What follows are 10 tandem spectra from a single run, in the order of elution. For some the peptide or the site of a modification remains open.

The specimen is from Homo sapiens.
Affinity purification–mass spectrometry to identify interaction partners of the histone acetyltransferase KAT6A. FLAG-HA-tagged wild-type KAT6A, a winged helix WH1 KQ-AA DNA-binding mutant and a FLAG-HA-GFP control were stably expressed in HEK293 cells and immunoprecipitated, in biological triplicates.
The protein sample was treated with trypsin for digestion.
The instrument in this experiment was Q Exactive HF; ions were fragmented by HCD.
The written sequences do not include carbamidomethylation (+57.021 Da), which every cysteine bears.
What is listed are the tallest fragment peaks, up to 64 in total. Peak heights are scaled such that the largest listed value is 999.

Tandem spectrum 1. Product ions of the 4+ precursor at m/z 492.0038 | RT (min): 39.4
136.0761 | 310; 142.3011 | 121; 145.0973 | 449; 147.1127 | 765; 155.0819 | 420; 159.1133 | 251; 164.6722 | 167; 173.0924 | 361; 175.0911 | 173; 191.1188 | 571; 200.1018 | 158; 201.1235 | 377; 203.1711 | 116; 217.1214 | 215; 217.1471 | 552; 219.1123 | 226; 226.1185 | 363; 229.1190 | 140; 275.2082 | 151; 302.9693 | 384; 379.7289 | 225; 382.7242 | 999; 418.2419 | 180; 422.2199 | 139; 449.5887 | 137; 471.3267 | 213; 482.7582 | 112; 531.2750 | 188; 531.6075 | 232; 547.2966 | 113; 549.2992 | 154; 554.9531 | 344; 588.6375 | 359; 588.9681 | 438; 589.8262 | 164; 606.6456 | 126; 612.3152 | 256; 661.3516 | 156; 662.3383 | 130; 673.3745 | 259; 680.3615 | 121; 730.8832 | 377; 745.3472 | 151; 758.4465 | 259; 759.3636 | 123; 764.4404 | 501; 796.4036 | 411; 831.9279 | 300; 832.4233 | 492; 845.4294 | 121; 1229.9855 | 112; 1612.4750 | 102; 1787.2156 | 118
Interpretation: GAATAMDCKDRPAFPVKK picked at isotope +2
Confidence in the match: 0.99
Residues the ladder does not order: G1-A2, C8-F14, P15-V16
Annotation: 147.1127 y1 | 200.1018 b3 | 275.2082 y2 | 471.3267 y4 | 531.2750 y13 3+ | 531.6075 y13 3+ 13C | 554.9531 y14 3+ | 588.6375 y15 3+ | 588.9681 y15 3+ 13C | 612.3152 y16 3+ | 673.3745 y11 2+ | 730.8832 y12 2+ | 796.4036 y13 2+ | 831.9279 y14 2+ | 832.4233 y14 2+ 13C

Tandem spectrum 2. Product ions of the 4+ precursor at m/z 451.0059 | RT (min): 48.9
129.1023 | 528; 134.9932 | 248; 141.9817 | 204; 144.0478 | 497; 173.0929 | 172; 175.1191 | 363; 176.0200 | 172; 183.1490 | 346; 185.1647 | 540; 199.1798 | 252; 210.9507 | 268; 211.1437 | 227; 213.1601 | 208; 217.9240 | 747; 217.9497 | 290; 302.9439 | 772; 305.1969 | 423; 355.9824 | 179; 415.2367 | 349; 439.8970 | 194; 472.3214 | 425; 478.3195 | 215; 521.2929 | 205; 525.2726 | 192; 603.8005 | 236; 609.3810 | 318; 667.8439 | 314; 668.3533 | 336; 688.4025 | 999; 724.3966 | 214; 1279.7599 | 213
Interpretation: AAPLLKEEMAHHALLR picked at isotope +1
Confidence in the match: 0.90
Residues the ladder does not order: P3-L4, E7-H11, A13-L15
Annotation: 175.1191 y1 | 305.1969 y5 2+ | 415.2367 y14 4+ | 472.3214 y4 | 603.8005 y10 2+ | 609.3810 y5 | 667.8439 y11 2+ | 724.3966 y12 2+

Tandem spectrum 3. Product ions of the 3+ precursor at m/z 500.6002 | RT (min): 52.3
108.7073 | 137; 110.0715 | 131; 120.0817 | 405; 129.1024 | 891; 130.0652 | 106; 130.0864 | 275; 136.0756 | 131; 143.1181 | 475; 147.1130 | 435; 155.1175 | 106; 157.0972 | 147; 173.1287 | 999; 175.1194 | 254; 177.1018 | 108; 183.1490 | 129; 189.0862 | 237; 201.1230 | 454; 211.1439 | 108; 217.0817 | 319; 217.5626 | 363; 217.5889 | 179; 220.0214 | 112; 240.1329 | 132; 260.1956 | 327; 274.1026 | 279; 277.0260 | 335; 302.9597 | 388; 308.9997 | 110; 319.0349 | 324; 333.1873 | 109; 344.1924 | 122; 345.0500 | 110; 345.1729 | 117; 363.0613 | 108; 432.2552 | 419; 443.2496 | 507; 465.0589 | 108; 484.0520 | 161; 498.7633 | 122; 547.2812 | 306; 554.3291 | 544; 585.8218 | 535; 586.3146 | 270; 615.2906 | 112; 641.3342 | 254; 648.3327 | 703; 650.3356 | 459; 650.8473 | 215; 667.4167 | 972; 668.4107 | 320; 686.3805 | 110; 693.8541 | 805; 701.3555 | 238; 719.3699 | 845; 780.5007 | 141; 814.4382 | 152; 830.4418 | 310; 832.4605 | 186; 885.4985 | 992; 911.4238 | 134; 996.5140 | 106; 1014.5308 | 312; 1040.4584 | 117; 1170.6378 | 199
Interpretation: LSEGVEPWRGQ[+0.9840]LK
Confidence in the match: 0.90
Residues the ladder does not order: G4-V5, P7-Q11
Annotation: 129.1024 y1-H2O | 130.0864 y1-NH3 | 147.1130 y1 | 173.1287 a2 | 201.1230 b2 | 260.1956 y2 | 274.1026 internal-SEG | 443.2496 y7 2+ | 498.7633 y8-H2O 2+ | 547.2812 b10-H2O 2+ | 585.8218 y10 2+ | 615.2906 b6 | 641.3342 y11-H2O 2+ | 650.3356 y11 2+ | 693.8541 y12 2+ | 885.4985 y7 | 996.5140 y8-H2O | 1014.5308 y8 | 1170.6378 y10

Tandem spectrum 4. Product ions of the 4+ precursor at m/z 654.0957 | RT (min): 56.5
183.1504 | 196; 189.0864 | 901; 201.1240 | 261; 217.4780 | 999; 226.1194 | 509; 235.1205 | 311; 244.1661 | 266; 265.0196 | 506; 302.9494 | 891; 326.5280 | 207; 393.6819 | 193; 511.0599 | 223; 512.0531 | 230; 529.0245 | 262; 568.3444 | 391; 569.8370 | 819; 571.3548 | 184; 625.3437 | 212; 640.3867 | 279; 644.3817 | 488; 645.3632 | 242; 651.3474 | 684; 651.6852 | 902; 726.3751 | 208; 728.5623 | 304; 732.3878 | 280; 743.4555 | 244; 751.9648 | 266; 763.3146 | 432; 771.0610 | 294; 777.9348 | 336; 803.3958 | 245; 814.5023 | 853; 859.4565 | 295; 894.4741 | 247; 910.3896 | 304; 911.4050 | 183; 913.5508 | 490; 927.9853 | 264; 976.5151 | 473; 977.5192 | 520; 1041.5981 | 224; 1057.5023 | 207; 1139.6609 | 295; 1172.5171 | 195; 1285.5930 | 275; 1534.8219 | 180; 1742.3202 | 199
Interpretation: TSLDSGVPHYSVTEPQVAVNKINR picked at isotope +2
Confidence in the match: 0.99
Residues the ladder does not order: T1-S2, L3-D4, S5-V7, S11-E14, N20-R24
Annotation: 189.0864 b2 | 569.8370 y10 2+ | 625.3437 y11-H2O 2+ | 644.3817 y5 | 651.3474 y17 3+ | 651.6852 y17 3+ 13C | 732.3878 y20 3+ | 743.4555 y6 | 777.9348 y14 2+ | 814.5023 y7 | 859.4565 y15 2+ | 913.5508 y8 | 927.9853 y16 2+ | 976.5151 y17 2+ | 1041.5981 y9 | 1057.5023 b10

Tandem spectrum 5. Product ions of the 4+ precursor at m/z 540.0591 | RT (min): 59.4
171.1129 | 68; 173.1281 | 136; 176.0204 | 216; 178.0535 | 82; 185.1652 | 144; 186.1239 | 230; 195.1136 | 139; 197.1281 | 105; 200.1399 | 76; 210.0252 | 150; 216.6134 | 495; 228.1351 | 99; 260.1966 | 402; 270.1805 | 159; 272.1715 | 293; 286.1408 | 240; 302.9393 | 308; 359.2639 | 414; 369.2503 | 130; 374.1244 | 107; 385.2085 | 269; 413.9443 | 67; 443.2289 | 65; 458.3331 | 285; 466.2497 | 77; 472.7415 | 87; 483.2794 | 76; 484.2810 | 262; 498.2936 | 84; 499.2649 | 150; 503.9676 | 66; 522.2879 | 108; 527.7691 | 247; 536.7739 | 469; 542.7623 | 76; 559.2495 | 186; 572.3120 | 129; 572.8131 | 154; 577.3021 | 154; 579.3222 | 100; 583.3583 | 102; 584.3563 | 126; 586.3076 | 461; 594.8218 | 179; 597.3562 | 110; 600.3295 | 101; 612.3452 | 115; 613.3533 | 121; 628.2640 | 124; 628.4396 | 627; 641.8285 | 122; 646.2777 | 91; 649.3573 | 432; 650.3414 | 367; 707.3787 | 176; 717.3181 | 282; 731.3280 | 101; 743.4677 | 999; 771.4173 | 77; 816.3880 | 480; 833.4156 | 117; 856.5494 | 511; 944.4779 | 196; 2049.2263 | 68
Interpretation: GKGGSGDSAVKQVQIDGLVVLK picked at isotope +2
Confidence in the match: 0.99
Residues the ladder does not order: G1-K2, G3-D7, G17-L18, L21-K22
Annotation: 171.1129 internal-AV | 186.1239 b2 | 200.1399 internal-QV-CO | 228.1351 internal-QV | 260.1966 y2 | 270.1805 internal-GLV | 286.1408 internal-IDG | 359.2639 y3 | 369.2503 internal-GLVV | 385.2085 internal-DGLV | 458.3331 y4 | 472.7415 b11 2+ | 527.7691 b12-H2O 2+ | 536.7739 b12 2+ | 559.2495 b7 | 577.3021 b13-H2O 2+ | 586.3076 b13 2+ | 628.2640 b8-H2O | 628.4396 y6 | 641.8285 b14-NH3 2+ | 646.2777 b8 | 650.3414 b14 2+ | 717.3181 b9 | 743.4677 y7 | 816.3880 b10 | 856.5494 y8 | 944.4779 b11

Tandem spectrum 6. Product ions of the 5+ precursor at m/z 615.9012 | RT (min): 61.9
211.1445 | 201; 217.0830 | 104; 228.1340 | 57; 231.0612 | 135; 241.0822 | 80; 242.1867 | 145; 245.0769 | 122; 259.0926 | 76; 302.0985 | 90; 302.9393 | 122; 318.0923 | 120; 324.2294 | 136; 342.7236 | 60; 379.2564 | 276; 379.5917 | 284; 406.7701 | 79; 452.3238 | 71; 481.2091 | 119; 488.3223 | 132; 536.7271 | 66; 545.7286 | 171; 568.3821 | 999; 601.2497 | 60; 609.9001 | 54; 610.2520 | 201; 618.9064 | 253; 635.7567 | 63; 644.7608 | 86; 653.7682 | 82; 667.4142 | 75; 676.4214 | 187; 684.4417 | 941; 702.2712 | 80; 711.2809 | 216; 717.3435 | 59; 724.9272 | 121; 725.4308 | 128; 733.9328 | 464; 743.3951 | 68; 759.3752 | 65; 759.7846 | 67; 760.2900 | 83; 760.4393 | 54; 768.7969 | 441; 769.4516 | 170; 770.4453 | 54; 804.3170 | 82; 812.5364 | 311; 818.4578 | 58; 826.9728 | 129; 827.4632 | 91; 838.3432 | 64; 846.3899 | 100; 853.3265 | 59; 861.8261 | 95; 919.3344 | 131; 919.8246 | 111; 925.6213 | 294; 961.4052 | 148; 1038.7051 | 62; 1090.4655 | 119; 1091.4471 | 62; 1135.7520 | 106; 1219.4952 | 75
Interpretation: KSKDEEEDEESDDADDTPILKPVSLLR picked at isotope +2
Confidence in the match: 0.99
Residues the ladder does not order: K1-E6, P22-V23, S24-R27
Annotation: 211.1445 internal-PI | 217.0830 internal-ES | 231.0612 internal-DD | 241.0822 internal-EE-H2O | 242.1867 internal-LK | 245.0769 internal-DE | 259.0926 internal-EE | 302.0985 internal-DDA | 318.0923 internal-SDD | 324.2294 internal-PIL | 342.7236 y6 2+ | 379.2564 y10 3+ | 379.5917 y10 3+ 13C | 406.7701 y7 2+ | 452.3238 internal-PILK | 481.2091 b8 2+ | 488.3223 y4 | 536.7271 b9-H2O 2+ | 545.7286 b9 2+ | 568.3821 y10 2+ | 601.2497 b10-H2O 2+ | 609.9001 y11-H2O 2+ | 610.2520 b10 2+ | 618.9064 y11 2+ | 644.7608 b11-H2O 2+ | 653.7682 b11 2+ | 667.4142 y6-NH3 | 676.4214 y12 2+ | 684.4417 y6 | 702.2712 b12-H2O 2+ | 711.2809 b12 2+ | 717.3435 b6 | 724.9272 y13-H2O 2+ | 725.4308 y13-H2O 2+ 13C | 733.9328 y13 2+ | 759.7846 b13-H2O 2+ | 760.2900 b13-NH3 2+ | 760.4393 y14-H2O 2+ | 768.7969 b13 2+ | 769.4516 y14 2+ | 804.3170 b14 2+ | 812.5364 y7 | 818.4578 y15-NH3 2+ | 826.9728 y15 2+ | 846.3899 b7 | 861.8261 b15 2+ | 919.3344 b16 2+ | 925.6213 y8 | 961.4052 b8 | 1038.7051 y9 | 1135.7520 y10 | 1219.4952 b10

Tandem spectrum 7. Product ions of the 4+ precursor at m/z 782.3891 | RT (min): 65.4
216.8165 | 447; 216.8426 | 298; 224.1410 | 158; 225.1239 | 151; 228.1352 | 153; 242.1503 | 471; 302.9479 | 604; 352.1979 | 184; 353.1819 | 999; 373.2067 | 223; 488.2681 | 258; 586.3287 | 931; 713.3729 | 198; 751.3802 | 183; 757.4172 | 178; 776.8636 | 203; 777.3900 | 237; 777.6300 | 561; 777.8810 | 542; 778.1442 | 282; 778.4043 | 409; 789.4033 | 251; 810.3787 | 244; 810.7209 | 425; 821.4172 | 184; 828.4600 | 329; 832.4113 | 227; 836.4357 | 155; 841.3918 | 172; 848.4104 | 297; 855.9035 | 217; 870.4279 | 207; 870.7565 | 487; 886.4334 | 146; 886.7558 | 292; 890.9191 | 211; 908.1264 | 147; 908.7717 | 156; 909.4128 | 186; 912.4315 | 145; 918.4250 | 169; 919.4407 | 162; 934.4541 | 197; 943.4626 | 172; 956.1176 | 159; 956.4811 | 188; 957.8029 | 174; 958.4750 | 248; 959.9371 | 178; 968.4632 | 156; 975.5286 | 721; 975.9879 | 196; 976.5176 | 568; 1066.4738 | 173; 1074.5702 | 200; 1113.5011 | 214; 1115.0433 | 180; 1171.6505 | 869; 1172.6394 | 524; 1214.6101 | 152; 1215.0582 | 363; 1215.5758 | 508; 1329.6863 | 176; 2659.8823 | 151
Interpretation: QIQVNISDFEGHSNPEGTPVFADRLPEK picked at isotope +2
Confidence in the match: 0.80
Not ruled out: QIQVN[+0.9840]ISDFEGHSNPEGTPVFADRLPEK picked at isotope +1 (confidence 0.10)
Annotation, taking the likeliest candidate: 224.1410 b2-H2O | 225.1239 b2-NH3 | 228.1352 internal-QV | 242.1503 b2 | 352.1979 b3-H2O | 353.1819 b3-NH3 | 373.2067 y3 | 488.2681 y8 2+ | 586.3287 y10 2+ | 757.4172 y6 | 776.8636 b14-NH3 2+ | 777.3900 parent-H2O 4+ | 777.6300 parent-NH3 4+ | 777.8810 parent-NH3 4+ 13C | 778.4043 y14 2+ | 810.3787 y22 3+ | 828.4600 y7 | 870.4279 y16-NH3 2+ | 918.4250 b17-NH3 2+ | 975.5286 y8 | 975.9879 y18 2+ | 1171.6505 y10

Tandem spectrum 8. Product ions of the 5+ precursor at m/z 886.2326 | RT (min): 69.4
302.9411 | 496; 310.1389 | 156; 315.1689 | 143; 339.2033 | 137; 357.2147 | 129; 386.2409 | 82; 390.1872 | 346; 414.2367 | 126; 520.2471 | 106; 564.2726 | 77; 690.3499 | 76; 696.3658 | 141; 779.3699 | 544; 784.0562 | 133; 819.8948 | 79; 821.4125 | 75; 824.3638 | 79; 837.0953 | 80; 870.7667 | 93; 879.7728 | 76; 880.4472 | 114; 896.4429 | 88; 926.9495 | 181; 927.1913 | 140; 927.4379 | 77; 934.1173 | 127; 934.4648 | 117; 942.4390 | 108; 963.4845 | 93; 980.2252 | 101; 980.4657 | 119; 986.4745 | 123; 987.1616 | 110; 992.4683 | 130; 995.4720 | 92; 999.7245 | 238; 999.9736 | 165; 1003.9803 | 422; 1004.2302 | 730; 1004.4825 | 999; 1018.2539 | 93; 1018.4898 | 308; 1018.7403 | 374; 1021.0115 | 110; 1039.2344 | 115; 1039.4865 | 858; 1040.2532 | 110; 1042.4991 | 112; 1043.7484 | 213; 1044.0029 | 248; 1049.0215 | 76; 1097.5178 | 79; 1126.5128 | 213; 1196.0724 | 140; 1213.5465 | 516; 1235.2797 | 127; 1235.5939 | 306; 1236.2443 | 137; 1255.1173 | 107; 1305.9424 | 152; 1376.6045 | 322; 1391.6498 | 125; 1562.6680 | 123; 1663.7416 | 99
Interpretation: VGVTGPPDPQVRCPSVIEFGKYEIHTWYSSPYPQEYSR picked at isotope +1
Confidence in the match: 0.90
Residues the ladder does not order: V1-T4, P7-D8, P9-V16, E18-F19, G20-H25, P33-R38
Annotation: 310.1389 internal-PPD | 315.1689 internal-GVTG | 339.2033 b4-H2O | 357.2147 b4 | 386.2409 a5 | 390.1872 y6 2+ | 414.2367 b5 | 520.2471 y8 2+ | 779.3699 y6 | 880.4472 b17 2+ | 927.4379 y22 3+ | 942.4390 y7 | 1039.4865 y8 | 1126.5128 y9 | 1196.0724 y19 2+ | 1213.5465 y10 | 1235.2797 y30 3+ | 1305.9424 y32 3+ | 1376.6045 y11 | 1562.6680 y12 | 1663.7416 y13

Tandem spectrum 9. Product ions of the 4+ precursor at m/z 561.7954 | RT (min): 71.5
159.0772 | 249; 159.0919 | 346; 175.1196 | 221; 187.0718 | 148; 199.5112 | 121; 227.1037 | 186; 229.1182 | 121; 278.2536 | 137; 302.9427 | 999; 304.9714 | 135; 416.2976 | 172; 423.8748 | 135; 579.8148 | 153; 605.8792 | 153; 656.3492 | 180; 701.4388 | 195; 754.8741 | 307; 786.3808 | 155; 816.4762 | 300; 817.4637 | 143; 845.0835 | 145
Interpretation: DAQIRDSWLDNIDWVKIR picked at isotope +1
Confidence in the match: 0.90
Residues the ladder does not order: D1-A2, Q3-S7, W8-L9, D10-I12, W14-V15, K16-I17
Annotation: 159.0772 a2 | 159.0919 imm W | 175.1196 y1 | 187.0718 b2 | 229.1182 internal-LD | 416.2976 y3 | 579.8148 y9 2+ | 701.4388 y5 | 786.3808 b7 | 816.4762 y6

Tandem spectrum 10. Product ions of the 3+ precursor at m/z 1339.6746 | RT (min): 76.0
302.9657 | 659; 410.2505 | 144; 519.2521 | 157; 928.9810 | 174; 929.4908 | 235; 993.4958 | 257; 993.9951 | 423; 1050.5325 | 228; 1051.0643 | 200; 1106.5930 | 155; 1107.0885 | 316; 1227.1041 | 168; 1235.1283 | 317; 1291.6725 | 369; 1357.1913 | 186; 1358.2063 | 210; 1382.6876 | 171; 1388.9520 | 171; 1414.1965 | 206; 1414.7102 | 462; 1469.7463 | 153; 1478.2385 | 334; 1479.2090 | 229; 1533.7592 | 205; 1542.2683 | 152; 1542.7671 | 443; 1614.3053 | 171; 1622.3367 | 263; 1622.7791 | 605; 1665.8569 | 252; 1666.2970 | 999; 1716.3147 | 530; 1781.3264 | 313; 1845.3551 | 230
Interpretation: LLVEETSCQQNMIQELIETNQQLRNELQLEQSR picked at isotope +2
Confidence in the match: 0.85
Not ruled out: anything else (confidence 0.15)
Residues the ladder does not order: L1-V3, T6-C8, Q14-E15, T19-L29, E30-R33
Annotation: 519.2521 y4 | 928.9810 y15 2+ | 929.4908 y15 2+ 13C | 993.4958 y16 2+ | 993.9951 y16 2+ 13C | 1106.5930 y18 2+ | 1107.0885 y18 2+ 13C | 1235.1283 y20 2+ | 1291.6725 y21 2+ | 1357.1913 y22 2+ | 1414.1965 y23 2+ | 1414.7102 y23 2+ 13C | 1469.7463 y24-NH3 2+ | 1478.2385 y24 2+ | 1533.7592 y25-NH3 2+ | 1542.2683 y25 2+ | 1542.7671 y25 2+ 13C | 1716.3147 y28 2+ | 1845.3551 y30 2+